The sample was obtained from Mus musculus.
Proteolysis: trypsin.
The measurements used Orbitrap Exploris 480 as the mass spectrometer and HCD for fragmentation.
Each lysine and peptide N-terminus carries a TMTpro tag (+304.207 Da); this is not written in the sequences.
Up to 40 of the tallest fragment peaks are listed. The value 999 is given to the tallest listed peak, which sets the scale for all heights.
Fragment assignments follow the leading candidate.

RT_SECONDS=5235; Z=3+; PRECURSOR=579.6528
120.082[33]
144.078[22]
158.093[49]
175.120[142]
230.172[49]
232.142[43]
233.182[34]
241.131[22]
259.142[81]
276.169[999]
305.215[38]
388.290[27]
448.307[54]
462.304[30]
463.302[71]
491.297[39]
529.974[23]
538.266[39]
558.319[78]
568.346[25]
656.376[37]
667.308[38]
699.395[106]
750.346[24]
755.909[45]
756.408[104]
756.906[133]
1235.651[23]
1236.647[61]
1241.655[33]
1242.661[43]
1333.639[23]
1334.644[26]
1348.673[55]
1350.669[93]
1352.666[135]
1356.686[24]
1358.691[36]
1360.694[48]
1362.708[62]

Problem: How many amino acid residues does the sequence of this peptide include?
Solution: Residue count: 8.

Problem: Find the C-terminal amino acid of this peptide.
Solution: Residue: arginine (R).

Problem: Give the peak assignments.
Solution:
175.120  y1
276.169  y2
538.266  y4
667.308  y5
491.297  b1
462.304  b2(2+)
158.093  y1-NH3
259.142  y2-NH3
750.346  y6-CH4SO
463.302  a1
558.319  parent-CH4SO(3+)
120.082  imm. F
305.215  whole tag

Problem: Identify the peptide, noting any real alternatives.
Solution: WKM[Oxidation]EFDTR
How sure: 0.99